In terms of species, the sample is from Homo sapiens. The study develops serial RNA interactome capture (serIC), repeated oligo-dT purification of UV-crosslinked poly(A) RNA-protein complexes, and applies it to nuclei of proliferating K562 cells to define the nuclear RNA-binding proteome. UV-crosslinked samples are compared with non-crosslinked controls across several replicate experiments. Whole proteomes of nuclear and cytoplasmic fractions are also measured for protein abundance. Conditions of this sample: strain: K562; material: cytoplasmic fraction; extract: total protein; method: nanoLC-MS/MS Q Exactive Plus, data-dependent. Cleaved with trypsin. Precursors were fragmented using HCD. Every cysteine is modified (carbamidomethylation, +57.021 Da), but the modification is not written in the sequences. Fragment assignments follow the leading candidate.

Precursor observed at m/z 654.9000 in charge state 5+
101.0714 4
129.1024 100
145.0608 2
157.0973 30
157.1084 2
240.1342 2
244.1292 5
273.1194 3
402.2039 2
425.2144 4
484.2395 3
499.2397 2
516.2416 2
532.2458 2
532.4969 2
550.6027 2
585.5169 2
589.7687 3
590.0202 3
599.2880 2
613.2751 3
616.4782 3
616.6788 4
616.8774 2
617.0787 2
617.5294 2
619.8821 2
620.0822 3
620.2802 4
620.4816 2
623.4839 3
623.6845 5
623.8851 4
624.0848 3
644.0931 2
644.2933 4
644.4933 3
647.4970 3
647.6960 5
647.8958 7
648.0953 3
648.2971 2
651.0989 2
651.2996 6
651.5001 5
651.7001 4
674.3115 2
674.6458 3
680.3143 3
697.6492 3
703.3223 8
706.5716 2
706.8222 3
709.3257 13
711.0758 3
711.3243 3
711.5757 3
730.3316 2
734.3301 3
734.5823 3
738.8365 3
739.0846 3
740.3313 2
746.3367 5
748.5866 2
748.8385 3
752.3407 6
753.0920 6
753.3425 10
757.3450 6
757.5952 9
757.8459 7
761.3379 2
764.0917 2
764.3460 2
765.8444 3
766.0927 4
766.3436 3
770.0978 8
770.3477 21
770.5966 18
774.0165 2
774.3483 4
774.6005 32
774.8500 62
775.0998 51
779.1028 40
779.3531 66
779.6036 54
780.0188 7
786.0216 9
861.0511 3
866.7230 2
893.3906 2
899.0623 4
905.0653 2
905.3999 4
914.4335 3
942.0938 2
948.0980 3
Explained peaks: y3 +YSR = 425.2144, y7^2 = 484.2395, y14^3 = 599.2880, y16^3 +NE = 680.3143, y17^3 +S = 709.3257, y18^3 +E = 752.3407, y19^3 +T = 786.0216, y22^3 +GGQ = 866.7230, y23^3 +D = 905.0653, y27^5 = 623.4839, b2 +GV = 157.0973, b3 +S = 244.1292, b10 = 914.4335, y1-18 = 157.1084, b11-18^2 = 499.2397, a2 = 129.1024, precursor-18^5 = 651.0989, precursor-17^5 = 651.2996, int(SGQ) = 273.1194, Q immonium = 101.0714, y27^5 13C = 623.6845, y27^5 13C2 = 623.8851, y27^5 13C3 = 624.0848, precursor-17^5 13C = 651.5001, precursor-17^5 13C2 = 651.7001, y23^3 13C = 905.3999
Putative IDs:
- GVSGQKDGGQTESNEEGKENRDRDRDYSR isolated at M+1 50%
- GVSGQKDGGQTESN(+0.98)EEGKENRDRDRDYSR 15%
- GVSGQKDGGQTESNEEGKEN(+0.98)RDRDRDYSR 15%
- GVSGQ(+0.98)KDGGQTESNEEGKENRDRDRDYSR 5%
Measured neutral mass: 3269.464 Da (M+1 peak)